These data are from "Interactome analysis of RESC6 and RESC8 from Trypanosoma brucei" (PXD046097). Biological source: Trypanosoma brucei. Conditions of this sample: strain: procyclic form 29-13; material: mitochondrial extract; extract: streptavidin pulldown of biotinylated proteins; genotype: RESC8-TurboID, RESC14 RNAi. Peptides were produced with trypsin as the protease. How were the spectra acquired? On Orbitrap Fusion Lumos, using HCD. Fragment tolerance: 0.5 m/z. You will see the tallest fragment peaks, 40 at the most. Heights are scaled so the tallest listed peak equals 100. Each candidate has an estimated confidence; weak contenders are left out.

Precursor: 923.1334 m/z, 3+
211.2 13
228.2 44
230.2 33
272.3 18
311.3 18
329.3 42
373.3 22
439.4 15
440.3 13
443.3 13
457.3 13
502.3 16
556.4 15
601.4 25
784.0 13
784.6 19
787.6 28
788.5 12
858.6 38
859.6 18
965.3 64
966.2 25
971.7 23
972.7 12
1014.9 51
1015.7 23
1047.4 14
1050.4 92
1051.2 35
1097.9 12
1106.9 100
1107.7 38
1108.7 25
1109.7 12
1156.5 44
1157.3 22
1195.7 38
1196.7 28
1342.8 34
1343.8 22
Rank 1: LNTQVIAVSC[+57.0215]DSHFSHLAWVETPR
P(correct): 99%
Lower-ranked matches: none found
Mods: carbamidomethylation on C10
Molecular formula: C122H187N35O37S
Theoretical neutral mass: 2766.3548 Da
Error: +8.5 ppm
Intensity explained: 78%
Source protein: thioredoxin-dependent peroxiredoxin (Tb08.26N11.460, D6XKT6)
Species: Trypanosoma brucei
Precursor neutral mass: 2766.378 Da
Order taken from the database: L1-N2, S9-D11, S12-H13, P23-R24
Fragment matches:
211.2 13 b2-NH3
228.2 44 b2
230.2 33 ?
272.3 18 y2
311.3 18 b3-H2O
329.3 42 b3
373.3 22 y3
439.4 15 b4-H2O
440.3 13 ?
443.3 13 ?
457.3 13 b4
502.3 16 y4
556.4 15 b5
601.4 25 y5
784.0 13 y13++
784.6 19 ?
787.6 28 y6
788.5 12 y6 isotope
858.6 38 y7
859.6 18 y7 isotope
965.3 64 y16++
966.2 25 ?
971.7 23 y8
972.7 12 y8 isotope
1014.9 51 y17++
1015.7 23 ?
1047.4 14 ?
1050.4 92 y18++
1051.2 35 ?
1097.9 12 ?
1106.9 100 y19++
1107.7 38 ?
1108.7 25 y9
1109.7 12 y9 isotope
1156.5 44 y20++
1157.3 22 ?
1195.7 38 y10
1196.7 28 y10 isotope
1342.8 34 y11
1343.8 22 y11 isotope